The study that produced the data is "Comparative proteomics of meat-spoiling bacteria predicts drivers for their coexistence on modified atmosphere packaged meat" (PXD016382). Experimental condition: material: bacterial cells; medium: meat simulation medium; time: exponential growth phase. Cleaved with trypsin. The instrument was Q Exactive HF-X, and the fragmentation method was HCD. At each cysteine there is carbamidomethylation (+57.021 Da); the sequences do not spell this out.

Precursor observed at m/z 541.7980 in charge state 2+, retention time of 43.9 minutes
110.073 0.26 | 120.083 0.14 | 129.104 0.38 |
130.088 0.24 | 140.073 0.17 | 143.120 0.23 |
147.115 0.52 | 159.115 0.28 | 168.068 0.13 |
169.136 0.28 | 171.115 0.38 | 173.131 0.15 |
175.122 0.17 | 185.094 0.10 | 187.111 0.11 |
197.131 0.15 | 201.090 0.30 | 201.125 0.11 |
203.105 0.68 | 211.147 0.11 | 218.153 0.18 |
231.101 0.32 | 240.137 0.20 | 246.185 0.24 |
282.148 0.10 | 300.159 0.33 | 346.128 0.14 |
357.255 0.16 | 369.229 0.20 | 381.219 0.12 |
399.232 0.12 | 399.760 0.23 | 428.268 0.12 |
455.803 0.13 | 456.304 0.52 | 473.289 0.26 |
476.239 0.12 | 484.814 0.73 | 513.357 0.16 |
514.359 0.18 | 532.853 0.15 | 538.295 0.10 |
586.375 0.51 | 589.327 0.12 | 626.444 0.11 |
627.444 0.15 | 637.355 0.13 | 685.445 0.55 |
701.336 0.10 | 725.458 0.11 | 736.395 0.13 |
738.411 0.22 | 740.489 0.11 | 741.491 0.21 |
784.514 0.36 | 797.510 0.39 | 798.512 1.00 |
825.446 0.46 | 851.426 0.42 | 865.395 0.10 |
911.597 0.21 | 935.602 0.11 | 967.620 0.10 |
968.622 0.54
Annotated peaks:
| m/z | ion |
|---|---|
| 147.115 | y1+ +K |
| 538.295 | y4+ +DYL |
| 637.355 | y5+ +V |
| 738.411 | y6+ +T |
| 825.446 | y7+ +S |
| 129.104 | y1-H2O+ |
| 130.088 | y1-NH3+ |
| 240.137 | b3-H2O+ |
Suggested sequence: GSLSTVDYLK (90%)
Modifications: none
Chemical formula: C48H79N11O17
Explained intensity: 14%
Bond coverage: 5 of 9
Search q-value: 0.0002
Protein: SGNH/GDSL hydrolase family protein (CKN69_02015, A0A2R7ZZ17)
Protein positions: 65-74
Organism: Carnobacterium divergens
Likely also present: LGLGNIRPLK, charge 2, m/z 540.86; its peaks: b2+ 171.115, y3+ 357.255, y4+ 513.357, y5+ 626.444, y6+ 740.489, y7+ 797.510, y9+ 967.620